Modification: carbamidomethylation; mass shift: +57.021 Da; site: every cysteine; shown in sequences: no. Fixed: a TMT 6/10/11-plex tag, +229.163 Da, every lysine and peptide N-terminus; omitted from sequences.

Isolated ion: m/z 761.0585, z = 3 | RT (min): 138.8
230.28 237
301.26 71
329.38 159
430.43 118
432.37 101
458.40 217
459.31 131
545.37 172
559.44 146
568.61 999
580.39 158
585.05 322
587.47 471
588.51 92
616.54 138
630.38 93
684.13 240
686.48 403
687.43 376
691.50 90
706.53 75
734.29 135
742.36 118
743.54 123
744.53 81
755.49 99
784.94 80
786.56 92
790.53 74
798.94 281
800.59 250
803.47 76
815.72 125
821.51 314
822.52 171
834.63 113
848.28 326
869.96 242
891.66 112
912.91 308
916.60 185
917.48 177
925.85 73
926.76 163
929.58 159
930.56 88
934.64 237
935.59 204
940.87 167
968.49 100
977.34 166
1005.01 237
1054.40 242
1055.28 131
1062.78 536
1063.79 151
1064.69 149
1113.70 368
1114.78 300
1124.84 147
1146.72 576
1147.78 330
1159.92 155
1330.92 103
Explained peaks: nothing assigned
Proposed peptide: no reliable match

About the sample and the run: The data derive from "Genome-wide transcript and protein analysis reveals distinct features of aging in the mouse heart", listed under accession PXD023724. Species of origin: Mus musculus. Experimental condition: strain: Diversity Outbred; material: heart; mixed in run: 10 mice of ages 6, 12 and 18 months, both sexes. Proteins were digested with trypsin. Spectra were acquired by CID fragmentation; the instrument was Orbitrap Fusion. The fragment scans are low resolution (about ±0.5 m/z).